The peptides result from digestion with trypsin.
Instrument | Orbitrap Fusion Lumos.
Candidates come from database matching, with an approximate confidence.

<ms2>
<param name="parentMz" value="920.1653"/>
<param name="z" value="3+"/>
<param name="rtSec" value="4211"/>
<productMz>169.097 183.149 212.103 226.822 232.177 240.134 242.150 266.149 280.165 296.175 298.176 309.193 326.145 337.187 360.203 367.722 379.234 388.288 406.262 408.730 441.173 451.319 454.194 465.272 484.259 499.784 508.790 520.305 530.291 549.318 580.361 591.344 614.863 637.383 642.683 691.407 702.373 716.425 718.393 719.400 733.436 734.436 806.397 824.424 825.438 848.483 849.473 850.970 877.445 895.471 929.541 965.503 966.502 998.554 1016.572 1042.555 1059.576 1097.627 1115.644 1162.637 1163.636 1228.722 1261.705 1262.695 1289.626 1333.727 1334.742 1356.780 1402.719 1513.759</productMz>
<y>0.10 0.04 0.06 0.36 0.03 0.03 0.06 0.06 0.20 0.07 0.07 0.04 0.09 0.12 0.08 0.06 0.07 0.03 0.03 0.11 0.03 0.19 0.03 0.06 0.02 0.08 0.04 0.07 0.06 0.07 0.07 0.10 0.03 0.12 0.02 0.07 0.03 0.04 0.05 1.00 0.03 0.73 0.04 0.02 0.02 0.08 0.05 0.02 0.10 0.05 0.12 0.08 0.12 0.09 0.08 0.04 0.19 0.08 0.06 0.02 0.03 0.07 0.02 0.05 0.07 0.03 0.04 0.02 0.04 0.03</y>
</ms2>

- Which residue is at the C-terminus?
  K = lysine.

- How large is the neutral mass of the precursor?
  (m/z − 1.00728) × 3 = 2757.474 Da.

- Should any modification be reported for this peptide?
  Yes, it carries a TMTpro tag on the N-terminus and a TMTpro tag on K20.

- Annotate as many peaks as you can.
  451.32,y1
580.36,y2
637.38,y3
734.44,y4
367.72,y4²⁺
848.48,y5
1059.58,y7
530.29,y7²⁺
1289.63,y9
1402.72,y10
406.26,b1
520.31,b2
591.34,b3
719.40,b4
929.54,b6
1016.57,b7
1115.64,b8
1228.72,b9
1356.78,b10
716.43,y4-H2O
1042.56,y7-NH3
702.37,b4-NH3
998.55,b7-H2O
1097.63,b8-H2O
691.41,a4
212.10,internal PN
242.15,internal IQ
280.17,internal PIS-H2O
298.18,internal PIS
326.15,internal PNN
441.17,internal DPNN

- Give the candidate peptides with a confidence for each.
  (tmtpro)-TNAQPISVIQIDDPNNPGEK(tmtpro)
Confidence in the match: confident